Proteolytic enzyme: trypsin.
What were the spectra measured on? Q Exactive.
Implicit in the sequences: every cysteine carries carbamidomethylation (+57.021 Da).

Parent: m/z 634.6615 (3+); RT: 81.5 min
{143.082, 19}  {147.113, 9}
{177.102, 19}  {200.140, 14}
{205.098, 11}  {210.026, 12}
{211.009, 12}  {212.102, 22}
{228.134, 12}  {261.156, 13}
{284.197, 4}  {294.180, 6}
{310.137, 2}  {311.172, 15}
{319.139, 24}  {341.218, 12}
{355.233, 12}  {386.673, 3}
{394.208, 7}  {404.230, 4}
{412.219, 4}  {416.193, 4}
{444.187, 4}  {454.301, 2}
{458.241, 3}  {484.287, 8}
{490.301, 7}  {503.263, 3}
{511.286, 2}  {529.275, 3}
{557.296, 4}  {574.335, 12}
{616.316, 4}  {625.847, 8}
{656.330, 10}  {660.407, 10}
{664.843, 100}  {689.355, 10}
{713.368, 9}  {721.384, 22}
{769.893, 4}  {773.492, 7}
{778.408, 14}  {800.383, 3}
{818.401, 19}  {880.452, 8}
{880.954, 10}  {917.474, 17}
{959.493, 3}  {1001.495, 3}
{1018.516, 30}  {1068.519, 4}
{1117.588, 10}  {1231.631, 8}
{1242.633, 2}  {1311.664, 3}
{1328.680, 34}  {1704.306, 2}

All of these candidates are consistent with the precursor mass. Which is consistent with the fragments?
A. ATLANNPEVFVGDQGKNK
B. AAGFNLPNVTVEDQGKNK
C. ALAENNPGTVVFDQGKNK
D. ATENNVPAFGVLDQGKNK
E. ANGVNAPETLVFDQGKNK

Candidate B: AAGFNLPNVTVEDQGKNK.

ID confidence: 0.99
Peak annotations: 143.082: b2 | 147.113: y1 | 177.102: int(GF-CO) | 200.140: int(NL-CO) | 205.098: int(GF) | 212.102: int(PN) | 228.134: int(NL) | 261.156: y2 | 311.172: int(PNV) | 319.139: int(GFN) | 412.219: int(PNVT) | 444.187: b5-NH3 | 511.286: int(PNVTV) | 574.335: y5 | 616.316: y11++ | 656.330: y12-NH3++ | 664.843: y12++ | 689.355: y6 | 721.384: y13++ | 769.893: y14-NH3++ | 778.408: y14++ | 800.383: y7-H2O | 818.401: y7 | 880.452: y16++ | 880.954: y16++ iso1 | 917.474: y8 | 1001.495: y9-NH3 | 1018.516: y9 | 1117.588: y10 | 1231.631: y11 | 1311.664: y12-NH3 | 1328.680: y12